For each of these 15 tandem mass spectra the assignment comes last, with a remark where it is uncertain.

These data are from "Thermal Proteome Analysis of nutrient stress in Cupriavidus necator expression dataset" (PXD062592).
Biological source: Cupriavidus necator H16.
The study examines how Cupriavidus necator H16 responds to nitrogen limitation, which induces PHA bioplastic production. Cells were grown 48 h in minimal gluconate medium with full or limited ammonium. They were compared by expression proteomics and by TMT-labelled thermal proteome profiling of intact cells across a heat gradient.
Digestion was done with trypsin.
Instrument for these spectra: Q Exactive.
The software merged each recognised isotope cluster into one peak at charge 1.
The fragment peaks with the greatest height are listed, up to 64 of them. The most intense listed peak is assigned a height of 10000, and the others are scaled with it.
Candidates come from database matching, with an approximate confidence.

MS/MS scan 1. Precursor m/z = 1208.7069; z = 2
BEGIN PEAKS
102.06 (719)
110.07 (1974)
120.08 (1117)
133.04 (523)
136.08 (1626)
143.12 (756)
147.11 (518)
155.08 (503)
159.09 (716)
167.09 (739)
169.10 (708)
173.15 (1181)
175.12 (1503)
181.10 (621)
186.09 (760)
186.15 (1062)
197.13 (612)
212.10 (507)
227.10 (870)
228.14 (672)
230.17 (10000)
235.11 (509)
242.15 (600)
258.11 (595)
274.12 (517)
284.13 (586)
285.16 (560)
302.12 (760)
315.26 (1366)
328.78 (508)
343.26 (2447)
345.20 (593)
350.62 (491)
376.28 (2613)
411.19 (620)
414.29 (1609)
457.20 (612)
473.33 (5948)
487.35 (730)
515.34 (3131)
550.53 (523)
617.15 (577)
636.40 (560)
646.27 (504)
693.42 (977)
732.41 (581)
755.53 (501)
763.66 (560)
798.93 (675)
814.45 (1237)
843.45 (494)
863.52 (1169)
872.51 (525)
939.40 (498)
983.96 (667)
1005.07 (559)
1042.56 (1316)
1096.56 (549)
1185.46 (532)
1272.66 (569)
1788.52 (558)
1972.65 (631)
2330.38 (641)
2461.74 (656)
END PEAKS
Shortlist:
1. (tmt)-IATPSDIDLAVNLGLGYPK(tmt) with an M+1 precursor (confidence 0.90)
Source protein: 3-hydroxyacyl-CoA dehydrogenase (paaH2, Q0KCM8)
Taxon: Cupriavidus necator
Peak labels: 376.28: y1; 473.33: y2; 636.40: y3; 693.42: y4; 863.52: y6; 343.26: b1; 414.29: b2; 515.34: b3; 814.45: b6; 1042.56: b8; 315.26: a1; 487.35: a3; 228.14: int(GLG); 285.16: int(AVN); 136.08: Imm-Y; 230.17: intact tag

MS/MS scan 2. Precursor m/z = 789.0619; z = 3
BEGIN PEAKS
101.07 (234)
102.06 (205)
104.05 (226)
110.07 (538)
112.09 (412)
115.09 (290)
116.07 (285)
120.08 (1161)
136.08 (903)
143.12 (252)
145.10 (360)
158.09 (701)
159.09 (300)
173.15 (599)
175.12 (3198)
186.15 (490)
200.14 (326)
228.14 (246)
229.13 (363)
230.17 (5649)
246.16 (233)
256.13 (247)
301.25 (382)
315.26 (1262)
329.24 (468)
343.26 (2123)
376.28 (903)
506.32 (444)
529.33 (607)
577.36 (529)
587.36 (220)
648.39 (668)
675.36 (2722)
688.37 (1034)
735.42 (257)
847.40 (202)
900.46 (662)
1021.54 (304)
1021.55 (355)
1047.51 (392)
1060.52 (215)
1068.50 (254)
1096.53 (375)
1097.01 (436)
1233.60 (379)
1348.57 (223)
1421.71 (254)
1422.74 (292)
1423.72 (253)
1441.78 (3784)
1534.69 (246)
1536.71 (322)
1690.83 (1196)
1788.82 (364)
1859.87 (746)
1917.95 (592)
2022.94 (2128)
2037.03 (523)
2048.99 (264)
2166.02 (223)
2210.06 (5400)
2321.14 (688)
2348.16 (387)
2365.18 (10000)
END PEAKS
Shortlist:
1. (tmt)-IYAASTNAFINTGDGLGMAAR, carrying a sodium ion in place of a proton (+21.982 Da) at an undetermined site (confidence 0.90)
Source protein: Succinate dehydrogenase flavoprotein subunit (sdhA, Q0K8F9)
Taxon: Cupriavidus necator
Peak labels: 175.12: y1; 246.16: y2; 675.36: y7; 1788.82: y18; 1859.87: y19; 2022.94: y20; 343.26: b1; 506.32: b2; 577.36: b3; 648.39: b4; 735.42: b5; 1021.55: b8; 1690.83: b14; 1917.95: b17; 2048.99: b18; 158.09: y1-NH3; 229.13: y2-NH3; 315.26: a1; 2365.18: prec; 228.14: int(GLG); 104.05: Imm-M; 112.09: Imm-R-NH3; 120.08: Imm-F; 136.08: Imm-Y; 230.17: intact tag

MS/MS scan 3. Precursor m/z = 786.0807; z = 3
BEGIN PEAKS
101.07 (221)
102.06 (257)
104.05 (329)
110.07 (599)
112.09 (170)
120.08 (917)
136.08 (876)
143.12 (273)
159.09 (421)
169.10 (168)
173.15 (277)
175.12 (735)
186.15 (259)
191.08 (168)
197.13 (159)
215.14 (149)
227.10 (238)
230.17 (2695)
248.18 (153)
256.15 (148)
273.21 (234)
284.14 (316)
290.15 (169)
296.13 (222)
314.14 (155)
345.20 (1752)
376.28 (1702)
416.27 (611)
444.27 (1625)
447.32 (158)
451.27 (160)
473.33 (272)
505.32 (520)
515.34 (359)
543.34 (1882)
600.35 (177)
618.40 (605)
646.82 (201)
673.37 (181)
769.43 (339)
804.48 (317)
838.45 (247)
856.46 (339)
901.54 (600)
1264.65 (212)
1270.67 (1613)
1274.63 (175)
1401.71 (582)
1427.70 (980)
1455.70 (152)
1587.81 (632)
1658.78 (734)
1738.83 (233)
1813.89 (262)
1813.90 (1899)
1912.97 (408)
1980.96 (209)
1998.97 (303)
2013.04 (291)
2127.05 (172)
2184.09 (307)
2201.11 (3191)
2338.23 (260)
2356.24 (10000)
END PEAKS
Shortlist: not identified

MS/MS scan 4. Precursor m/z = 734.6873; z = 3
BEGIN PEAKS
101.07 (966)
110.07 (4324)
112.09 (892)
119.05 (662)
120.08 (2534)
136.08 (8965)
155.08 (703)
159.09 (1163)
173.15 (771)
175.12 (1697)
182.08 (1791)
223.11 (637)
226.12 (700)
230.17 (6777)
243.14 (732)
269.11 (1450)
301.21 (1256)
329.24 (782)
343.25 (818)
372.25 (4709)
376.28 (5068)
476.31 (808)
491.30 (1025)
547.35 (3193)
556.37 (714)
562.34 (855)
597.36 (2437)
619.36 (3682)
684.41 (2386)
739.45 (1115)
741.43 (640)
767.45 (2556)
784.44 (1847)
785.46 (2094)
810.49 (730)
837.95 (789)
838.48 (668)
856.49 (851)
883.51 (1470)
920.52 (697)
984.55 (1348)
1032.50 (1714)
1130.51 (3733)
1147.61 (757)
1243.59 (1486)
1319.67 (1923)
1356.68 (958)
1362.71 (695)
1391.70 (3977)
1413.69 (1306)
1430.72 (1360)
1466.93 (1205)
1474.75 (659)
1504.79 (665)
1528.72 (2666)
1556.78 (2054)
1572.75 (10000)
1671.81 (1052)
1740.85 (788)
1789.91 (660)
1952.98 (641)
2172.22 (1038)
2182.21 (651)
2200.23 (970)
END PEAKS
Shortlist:
1. (tmt)-AAPQPGPEDLLTDVYVSY plus a calcium ion in place of two protons (+37.947 Da), site not determined (confidence 0.90)
Source protein: Acetoin:2,6-dichlorophenolindophenol oxidoreductase subunit alpha (acoA, P27745)
Taxon: Cupriavidus necator
Peak labels: 182.08: y1; 269.11: y2; 301.21: b1; 372.25: b2; 597.36: b4; 1130.51: b9; 1243.59: b10; 1356.68: b11; 1572.75: b13; 1671.81: b14; 101.07: Imm-Q; 136.08: Imm-Y; 230.17: intact tag

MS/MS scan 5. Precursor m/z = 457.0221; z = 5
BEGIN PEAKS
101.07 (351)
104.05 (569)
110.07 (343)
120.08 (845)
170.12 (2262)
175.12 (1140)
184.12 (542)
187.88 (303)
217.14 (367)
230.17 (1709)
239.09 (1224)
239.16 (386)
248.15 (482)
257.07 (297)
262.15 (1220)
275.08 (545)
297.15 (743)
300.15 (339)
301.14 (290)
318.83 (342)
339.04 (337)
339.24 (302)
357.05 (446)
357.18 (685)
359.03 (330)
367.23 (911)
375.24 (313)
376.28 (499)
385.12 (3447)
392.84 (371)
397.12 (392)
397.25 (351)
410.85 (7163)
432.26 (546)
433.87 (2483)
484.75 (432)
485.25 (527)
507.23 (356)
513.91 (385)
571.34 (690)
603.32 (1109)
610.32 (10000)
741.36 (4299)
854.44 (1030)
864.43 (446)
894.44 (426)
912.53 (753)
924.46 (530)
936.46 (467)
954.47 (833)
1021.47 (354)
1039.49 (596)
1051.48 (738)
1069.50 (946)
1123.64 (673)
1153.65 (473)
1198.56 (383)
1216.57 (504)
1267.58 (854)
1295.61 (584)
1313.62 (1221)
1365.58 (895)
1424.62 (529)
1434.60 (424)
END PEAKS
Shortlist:
1. (tmt)-HQDMLNPFDSLLGGGGLSR and a calcium ion in place of two protons (+37.947 Da), position not fixed by the fragments (confidence 0.90)
Source protein: ATP-dependent Clp protease ATP-binding subunit (clpC2, Q0K1F3)
Taxon: Cupriavidus necator
Peak labels: 175.12: y1; 262.15: y2; 375.24: y3; 432.26: y4; 603.32: y7; 1069.50: y11; 1216.57: y12; 1313.62: y13; 367.23: b1; 184.12: b1^2+; 248.15: b2^2+; 610.32: b3; 741.36: b4; 854.44: b5; 484.75: b6^2+; 1365.58: b9; 1051.48: y11-H2O; 1198.56: y12-H2O; 1295.61: y13-H2O; 297.15: b3-NH3^2+; 1434.60: b10-H2O; 339.24: a1; 101.07: Imm-Q; 104.05: Imm-M; 110.07: Imm-H; 120.08: Imm-F; 230.17: intact tag; 485.25: b6^2+ M+1

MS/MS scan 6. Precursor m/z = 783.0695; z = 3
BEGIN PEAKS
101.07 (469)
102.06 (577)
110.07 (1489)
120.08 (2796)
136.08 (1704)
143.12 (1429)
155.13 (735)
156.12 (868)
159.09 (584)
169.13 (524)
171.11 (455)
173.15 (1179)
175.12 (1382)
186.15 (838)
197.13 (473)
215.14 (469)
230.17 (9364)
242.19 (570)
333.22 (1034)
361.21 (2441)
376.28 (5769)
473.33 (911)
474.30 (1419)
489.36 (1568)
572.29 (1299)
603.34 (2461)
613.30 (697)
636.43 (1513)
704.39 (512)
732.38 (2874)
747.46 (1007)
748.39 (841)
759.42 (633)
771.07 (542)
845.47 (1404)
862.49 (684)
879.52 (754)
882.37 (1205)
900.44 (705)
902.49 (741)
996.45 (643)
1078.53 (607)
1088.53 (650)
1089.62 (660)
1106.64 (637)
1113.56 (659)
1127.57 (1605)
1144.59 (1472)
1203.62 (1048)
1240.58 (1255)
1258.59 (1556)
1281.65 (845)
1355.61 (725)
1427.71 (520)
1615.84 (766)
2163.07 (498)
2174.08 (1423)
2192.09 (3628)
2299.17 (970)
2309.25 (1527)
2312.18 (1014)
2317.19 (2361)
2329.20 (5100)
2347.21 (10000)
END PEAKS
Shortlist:
1. (tmt)-MLEEIGSVDNINEFIK(tmt) with a calcium ion in place of two protons (+37.947 Da) (unlocalised) (confidence 0.90)
Source protein: Citrate synthase (cisY, Q0K8G2)
Taxon: Cupriavidus necator
Peak labels: 376.28: y1; 489.36: y2; 636.43: y3; 879.52: y5; 1106.64: y7; 1615.84: y12; 361.21: b1; 474.30: b2; 603.34: b3; 732.38: b4; 845.47: b5; 902.49: b6; 1355.61: b10; 747.46: y4-H2O; 862.49: y5-NH3; 1089.62: y7-NH3; 1427.71: y10-H2O; 333.22: a1; 704.39: a4; 2347.21: prec; 102.06: Imm-E; 120.08: Imm-F; 230.17: intact tag

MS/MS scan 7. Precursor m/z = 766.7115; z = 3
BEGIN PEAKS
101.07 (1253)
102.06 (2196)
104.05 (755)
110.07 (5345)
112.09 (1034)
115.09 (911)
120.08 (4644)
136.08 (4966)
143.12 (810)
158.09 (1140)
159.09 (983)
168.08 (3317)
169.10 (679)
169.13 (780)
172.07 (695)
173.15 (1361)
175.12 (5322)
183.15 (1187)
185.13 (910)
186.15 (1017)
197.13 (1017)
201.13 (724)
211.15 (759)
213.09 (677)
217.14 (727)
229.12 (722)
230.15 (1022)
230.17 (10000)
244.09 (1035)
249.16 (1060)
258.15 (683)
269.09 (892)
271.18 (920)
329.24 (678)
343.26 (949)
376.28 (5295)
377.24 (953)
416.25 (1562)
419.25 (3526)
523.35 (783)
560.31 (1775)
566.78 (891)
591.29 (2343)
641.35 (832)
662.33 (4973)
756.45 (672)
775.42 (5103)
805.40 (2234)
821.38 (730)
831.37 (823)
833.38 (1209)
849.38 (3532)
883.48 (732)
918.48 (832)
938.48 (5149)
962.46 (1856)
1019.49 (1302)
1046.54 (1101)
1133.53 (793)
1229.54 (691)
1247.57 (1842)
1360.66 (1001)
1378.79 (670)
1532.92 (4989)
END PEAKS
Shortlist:
1. (tmt)-W(ox)QC(cam)ELGNNLYIAGDMLR (confidence 0.30)
Peak labels: 175.12: y1; 419.25: y3; 591.29: y5; 662.33: y6; 775.42: y7; 938.48: y8; 560.31: b2; 849.38: b4; 962.46: b5; 1019.49: b6; 1133.53: b7; 1247.57: b8; 1360.66: b9; 158.09: y1-NH3; 271.18: y2-NH3; 831.37: b4-H2O; 821.38: a4; 172.07: int(GN); 185.13: int(IA); 244.09: int(AGD); 101.07: Imm-Q; 102.06: Imm-E; 104.05: Imm-M; 112.09: Imm-R-NH3; 136.08: Imm-Y; 159.09: Imm-W; 230.17: intact tag

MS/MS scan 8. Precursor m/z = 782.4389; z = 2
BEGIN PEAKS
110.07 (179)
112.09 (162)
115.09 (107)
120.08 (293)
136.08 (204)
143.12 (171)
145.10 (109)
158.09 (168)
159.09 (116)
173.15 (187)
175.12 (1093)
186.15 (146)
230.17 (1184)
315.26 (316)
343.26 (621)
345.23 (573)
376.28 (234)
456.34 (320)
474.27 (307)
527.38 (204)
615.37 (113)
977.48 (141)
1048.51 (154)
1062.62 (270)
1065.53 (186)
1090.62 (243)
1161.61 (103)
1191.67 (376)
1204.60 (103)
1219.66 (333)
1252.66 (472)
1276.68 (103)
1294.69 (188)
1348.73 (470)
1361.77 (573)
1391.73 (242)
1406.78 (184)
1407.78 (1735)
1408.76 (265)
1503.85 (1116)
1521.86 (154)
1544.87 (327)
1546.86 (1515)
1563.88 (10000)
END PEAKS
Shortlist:
1. (tmt)-LIAPIAMEEGLR with a sodium ion in place of a proton (+21.982 Da) (unlocalised) (confidence 0.90)
Source protein: Elongation factor Tu (tuf1, Q0K5Z9)
Taxon: Cupriavidus necator
Peak labels: 175.12: y1; 345.23: y3; 474.27: y4; 343.26: b1; 456.34: b2; 527.38: b3; 1090.62: b8; 1219.66: b9; 1276.68: b10; 158.09: y1-NH3; 1204.60: y11-NH3; 315.26: a1; 1062.62: a8; 1191.67: a9; 1563.88: prec; 112.09: Imm-R-NH3; 230.17: intact tag

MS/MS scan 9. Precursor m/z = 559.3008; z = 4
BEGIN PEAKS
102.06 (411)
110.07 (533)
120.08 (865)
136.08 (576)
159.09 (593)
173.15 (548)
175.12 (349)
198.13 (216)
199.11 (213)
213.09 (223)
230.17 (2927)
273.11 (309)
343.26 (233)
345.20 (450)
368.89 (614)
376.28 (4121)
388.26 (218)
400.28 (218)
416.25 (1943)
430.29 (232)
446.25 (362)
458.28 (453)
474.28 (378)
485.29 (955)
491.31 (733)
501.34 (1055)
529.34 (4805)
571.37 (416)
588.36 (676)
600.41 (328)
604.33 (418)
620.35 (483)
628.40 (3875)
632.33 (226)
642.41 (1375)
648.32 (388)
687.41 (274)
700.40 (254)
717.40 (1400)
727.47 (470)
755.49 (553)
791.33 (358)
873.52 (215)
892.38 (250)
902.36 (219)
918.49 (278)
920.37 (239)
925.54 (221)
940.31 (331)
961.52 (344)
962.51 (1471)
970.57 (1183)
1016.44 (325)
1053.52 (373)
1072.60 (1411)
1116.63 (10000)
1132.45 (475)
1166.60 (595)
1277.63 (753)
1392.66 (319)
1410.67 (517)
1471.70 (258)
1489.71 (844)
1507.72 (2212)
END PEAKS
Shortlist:
1. (tmt)-WLVVPDELGLQEPDK(tmt) and a calcium ion in place of two protons (+37.947 Da), position not fixed by the fragments (confidence 0.90)
Source protein: Transcription termination/antitermination protein NusA (nusA, Q0K9B8)
Taxon: Cupriavidus necator
Peak labels: 376.28: y1; 491.31: y2; 588.36: y3; 1053.52: y7; 1166.60: y8; 648.32: y9^2+; 1410.67: y10; 1507.72: y11; 416.25: b1; 529.34: b2; 628.40: b3; 727.47: b4; 474.28: y2-NH3; 1277.63: y9-H2O; 1392.66: y10-H2O; 1489.71: y11-H2O; 388.26: a1; 501.34: a2; 600.41: a3; 213.09: int(PD); 102.06: Imm-E; 159.09: Imm-W; 230.17: intact tag

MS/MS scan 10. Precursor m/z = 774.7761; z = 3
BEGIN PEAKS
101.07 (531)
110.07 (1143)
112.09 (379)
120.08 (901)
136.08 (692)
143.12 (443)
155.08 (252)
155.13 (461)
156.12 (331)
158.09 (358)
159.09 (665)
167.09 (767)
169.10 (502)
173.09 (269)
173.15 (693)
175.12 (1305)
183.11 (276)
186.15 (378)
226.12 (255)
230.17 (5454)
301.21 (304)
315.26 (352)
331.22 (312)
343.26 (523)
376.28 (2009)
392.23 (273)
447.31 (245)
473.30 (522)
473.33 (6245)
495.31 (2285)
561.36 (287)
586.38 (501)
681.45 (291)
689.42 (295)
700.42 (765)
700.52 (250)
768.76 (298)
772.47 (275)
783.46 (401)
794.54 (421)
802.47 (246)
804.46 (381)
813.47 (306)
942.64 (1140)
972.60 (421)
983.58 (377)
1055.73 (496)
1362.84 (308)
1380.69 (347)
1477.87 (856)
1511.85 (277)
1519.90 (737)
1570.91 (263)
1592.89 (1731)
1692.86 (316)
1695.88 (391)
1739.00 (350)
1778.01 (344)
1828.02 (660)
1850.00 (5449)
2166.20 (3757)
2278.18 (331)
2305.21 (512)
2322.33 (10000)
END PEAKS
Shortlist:
1. (tmt)-IK(tmt)LELVGEDDAADPK(tmt) and a sodium ion in place of a proton (+21.982 Da), position not fixed by the fragments (confidence 0.90)
Source protein: ABC-type transporter, periplasmic component: HAAT family (livK2, Q0K7B6)
Taxon: Cupriavidus necator
Peak labels: 376.28: y1; 473.33: y2; 1380.69: y11; 343.26: b1; 700.52: b2; 942.64: b4; 1055.73: b5; 1362.84: b8; 1477.87: b9; 1592.89: b10; 1850.00: b13; 315.26: a1; 2322.33: prec; 230.17: intact tag

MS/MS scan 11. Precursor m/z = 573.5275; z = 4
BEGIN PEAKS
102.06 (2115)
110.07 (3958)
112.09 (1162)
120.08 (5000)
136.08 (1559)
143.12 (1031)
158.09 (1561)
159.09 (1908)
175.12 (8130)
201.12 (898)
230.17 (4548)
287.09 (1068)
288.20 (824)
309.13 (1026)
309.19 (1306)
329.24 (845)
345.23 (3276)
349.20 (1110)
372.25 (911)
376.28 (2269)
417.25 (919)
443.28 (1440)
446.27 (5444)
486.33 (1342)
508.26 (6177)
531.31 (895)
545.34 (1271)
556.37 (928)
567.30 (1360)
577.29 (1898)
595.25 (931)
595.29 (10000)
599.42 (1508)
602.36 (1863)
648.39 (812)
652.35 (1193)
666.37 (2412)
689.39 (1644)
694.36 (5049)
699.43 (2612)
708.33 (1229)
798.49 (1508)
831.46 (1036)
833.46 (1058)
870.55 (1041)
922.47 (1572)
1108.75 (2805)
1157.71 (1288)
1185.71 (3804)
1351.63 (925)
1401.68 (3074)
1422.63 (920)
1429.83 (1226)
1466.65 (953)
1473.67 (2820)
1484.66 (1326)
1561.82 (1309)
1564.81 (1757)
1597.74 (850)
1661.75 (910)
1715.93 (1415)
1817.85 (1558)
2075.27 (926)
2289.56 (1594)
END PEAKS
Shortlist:
1. (tmt)-YDSVLDEVLGDESGVTGIR plus a calcium ion in place of two protons (+37.947 Da), site not determined (confidence 0.90)
Peak labels: 175.12: y1; 288.20: y2; 345.23: y3; 446.27: y4; 545.34: y5; 602.36: y6; 689.39: y7; 1484.66: y14; 1597.74: y15; 508.26: b2; 595.29: b3; 694.36: b4; 922.47: b6; 1473.67: b11; 158.09: y1-NH3; 1351.63: y13-H2O; 1466.65: y14-H2O; 577.29: b3-H2O; 567.30: a3; 666.37: a4; 201.12: int(VT); 102.06: Imm-E; 112.09: Imm-R-NH3; 136.08: Imm-Y; 230.17: intact tag

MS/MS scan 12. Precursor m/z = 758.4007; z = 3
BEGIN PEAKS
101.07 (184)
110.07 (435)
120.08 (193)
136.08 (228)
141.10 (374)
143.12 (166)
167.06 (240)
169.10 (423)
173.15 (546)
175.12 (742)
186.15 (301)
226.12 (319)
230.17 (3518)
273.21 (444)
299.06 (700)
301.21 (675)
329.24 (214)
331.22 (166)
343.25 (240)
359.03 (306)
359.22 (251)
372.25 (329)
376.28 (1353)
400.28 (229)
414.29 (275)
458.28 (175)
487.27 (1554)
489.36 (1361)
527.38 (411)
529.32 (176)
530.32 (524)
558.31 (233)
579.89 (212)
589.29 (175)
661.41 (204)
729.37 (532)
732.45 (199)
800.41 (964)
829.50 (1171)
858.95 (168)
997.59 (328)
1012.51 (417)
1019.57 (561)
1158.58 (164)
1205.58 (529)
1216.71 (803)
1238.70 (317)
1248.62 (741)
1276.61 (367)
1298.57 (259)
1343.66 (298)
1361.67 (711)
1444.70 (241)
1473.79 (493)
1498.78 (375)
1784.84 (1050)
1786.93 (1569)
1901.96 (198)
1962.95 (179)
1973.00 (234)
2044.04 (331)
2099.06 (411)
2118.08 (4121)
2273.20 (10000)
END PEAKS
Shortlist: no reliable match

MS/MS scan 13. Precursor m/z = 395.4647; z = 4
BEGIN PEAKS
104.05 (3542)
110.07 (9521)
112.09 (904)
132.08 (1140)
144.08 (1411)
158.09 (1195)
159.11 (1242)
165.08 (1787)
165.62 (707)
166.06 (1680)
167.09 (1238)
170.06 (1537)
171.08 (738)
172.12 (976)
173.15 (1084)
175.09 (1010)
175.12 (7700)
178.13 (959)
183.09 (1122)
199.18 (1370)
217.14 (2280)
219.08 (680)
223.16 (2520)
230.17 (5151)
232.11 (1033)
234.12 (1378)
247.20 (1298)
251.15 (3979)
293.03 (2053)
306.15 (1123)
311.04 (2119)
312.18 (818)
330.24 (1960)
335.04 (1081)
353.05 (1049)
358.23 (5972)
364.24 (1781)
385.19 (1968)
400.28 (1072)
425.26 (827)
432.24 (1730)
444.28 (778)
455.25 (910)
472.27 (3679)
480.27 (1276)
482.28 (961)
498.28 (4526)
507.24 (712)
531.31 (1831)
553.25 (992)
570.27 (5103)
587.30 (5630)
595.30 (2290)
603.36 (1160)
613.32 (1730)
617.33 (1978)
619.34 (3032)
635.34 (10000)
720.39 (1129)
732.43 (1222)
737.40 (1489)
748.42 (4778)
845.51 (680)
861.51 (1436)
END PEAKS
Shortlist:
1. (tmt)-QNDMILH(ox)LH(cam)R (confidence 0.45)
2. (tmt)-QNDM(ox)ILH(cam)LHR (confidence 0.25)
The fragments leave the site open.
Peak labels (best match): 175.12: y1; 482.28: y3; 635.34: y4; 748.42: y5; 861.51: y6; 358.23: b1; 472.27: b2; 587.30: b3; 158.09: y1-NH3; 617.33: y4-H2O; 455.25: b2-NH3; 570.27: b3-NH3; 330.24: a1; 444.28: a2; 104.05: Imm-M; 110.07: Imm-H; 112.09: Imm-R-NH3; 230.17: intact tag

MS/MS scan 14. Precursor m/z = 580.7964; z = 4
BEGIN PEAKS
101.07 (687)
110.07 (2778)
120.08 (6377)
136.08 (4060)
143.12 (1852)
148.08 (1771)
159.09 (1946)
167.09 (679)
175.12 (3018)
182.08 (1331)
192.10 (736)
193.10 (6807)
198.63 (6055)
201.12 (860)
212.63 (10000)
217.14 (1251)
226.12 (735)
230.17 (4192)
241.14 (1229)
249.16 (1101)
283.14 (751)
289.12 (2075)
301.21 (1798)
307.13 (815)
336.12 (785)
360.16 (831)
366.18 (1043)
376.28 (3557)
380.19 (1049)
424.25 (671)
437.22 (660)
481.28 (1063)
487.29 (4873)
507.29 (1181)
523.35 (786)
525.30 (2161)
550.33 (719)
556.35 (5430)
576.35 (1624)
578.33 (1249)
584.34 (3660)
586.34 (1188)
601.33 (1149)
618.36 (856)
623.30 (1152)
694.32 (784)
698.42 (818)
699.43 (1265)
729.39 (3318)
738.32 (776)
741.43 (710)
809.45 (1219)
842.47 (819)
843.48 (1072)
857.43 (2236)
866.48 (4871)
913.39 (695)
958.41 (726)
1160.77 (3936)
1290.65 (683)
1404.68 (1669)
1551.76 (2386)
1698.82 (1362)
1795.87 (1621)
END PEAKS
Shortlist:
1. (tmt)-H(cam)TPFFNNYRPQFYFR (confidence 0.90)
Precursor error: +1.1 ppm
Source protein: Elongation factor Tu (tuf1, Q0K5Z9)
Taxon: Cupriavidus necator
Peak labels: 175.12: y1; 857.43: y6; 1290.65: y9; 1404.68: y10; 1551.76: y11; 1698.82: y12; 1795.87: y13; 424.25: b1; 212.63: b1^2+; 525.30: b2; 507.29: b2-H2O; 101.07: Imm-Q; 110.07: Imm-H; 120.08: Imm-F; 136.08: Imm-Y; 230.17: intact tag

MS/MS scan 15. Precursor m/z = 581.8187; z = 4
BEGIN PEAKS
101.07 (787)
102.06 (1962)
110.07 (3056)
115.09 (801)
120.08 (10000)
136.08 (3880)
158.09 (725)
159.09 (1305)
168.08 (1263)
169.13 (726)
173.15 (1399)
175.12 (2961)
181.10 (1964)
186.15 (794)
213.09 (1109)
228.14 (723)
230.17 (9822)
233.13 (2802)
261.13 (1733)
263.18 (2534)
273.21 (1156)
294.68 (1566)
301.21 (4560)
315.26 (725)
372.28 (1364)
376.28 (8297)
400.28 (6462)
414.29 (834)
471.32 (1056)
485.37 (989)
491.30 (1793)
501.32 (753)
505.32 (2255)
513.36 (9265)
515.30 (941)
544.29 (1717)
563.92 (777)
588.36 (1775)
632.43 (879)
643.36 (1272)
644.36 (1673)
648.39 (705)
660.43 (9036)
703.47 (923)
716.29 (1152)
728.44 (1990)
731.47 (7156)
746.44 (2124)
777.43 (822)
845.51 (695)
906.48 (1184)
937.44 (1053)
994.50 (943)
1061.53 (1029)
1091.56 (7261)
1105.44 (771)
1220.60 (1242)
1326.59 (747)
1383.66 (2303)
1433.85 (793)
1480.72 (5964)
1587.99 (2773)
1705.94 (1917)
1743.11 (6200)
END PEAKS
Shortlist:
1. (tmt)-AVIFALPYEPPAESPDK(tmt), carrying a sodium ion in place of a proton (+21.982 Da) at an undetermined site (confidence 0.90)
Source protein: Periplasmic nitrate reductase (napA, P39185)
Taxon: Cupriavidus necator
Peak labels: 376.28: y1; 491.30: y2; 588.36: y3; 294.68: y3^2+; 994.50: y7; 1091.56: y8; 1220.60: y9; 1383.66: y10; 1480.72: y11; 301.21: b1; 400.28: b2; 513.36: b3; 660.43: b4; 731.47: b5; 273.21: a1; 372.28: a2; 485.37: a3; 632.43: a4; 703.47: a5; 213.09: int(PD); 233.13: int(PY-CO); 261.13: int(PY); 102.06: Imm-E; 120.08: Imm-F; 136.08: Imm-Y; 230.17: intact tag